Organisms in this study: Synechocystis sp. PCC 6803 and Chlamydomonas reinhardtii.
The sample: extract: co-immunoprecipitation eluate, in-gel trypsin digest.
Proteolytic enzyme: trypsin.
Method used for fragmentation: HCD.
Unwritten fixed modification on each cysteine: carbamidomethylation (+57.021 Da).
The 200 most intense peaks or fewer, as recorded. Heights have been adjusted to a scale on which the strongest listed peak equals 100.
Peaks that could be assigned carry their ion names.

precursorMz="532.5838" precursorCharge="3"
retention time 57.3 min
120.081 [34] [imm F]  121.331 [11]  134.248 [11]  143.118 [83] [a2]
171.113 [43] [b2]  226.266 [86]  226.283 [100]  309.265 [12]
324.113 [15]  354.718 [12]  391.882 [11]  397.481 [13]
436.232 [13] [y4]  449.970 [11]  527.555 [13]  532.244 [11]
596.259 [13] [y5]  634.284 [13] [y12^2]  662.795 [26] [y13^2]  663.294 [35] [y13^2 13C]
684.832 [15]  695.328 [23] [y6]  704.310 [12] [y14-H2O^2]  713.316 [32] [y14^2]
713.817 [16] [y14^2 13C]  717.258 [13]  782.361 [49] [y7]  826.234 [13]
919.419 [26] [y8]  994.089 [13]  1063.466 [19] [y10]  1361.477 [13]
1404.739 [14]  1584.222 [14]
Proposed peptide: GLTGGFGSHSVCGGFR
Chance of being right: 99%
Molecular formula: C68H102N22O21S | Monoisotopic mass: 1594.7311 Da | Error: -0.9 ppm | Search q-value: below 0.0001 | Order taken from the database: G1-L2, G5-F6, G7-S8, G13-R16